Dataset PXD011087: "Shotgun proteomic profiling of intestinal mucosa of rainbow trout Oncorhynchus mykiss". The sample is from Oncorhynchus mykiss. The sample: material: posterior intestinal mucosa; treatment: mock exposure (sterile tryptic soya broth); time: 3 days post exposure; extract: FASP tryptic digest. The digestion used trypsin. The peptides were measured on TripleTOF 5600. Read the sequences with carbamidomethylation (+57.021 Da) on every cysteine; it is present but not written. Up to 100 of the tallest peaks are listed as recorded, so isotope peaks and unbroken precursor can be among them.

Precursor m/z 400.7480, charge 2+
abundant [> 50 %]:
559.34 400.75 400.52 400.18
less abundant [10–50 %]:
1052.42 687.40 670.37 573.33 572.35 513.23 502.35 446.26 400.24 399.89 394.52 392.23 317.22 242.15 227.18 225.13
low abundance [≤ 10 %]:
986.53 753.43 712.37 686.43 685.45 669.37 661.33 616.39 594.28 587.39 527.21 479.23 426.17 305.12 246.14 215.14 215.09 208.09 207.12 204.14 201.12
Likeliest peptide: LQLELGK
ID confidence: 0.50
Alternatives: LQIELGK 0.50
Neutral mass: 799.481 Da
Identified fragments, taking the likeliest candidate: 204.14: y2, 242.15: b2, 317.22: y3, 392.23: precursor-NH3 2+, 446.26: y4, 559.34: y5, 670.37: y6-NH3, 687.40: y6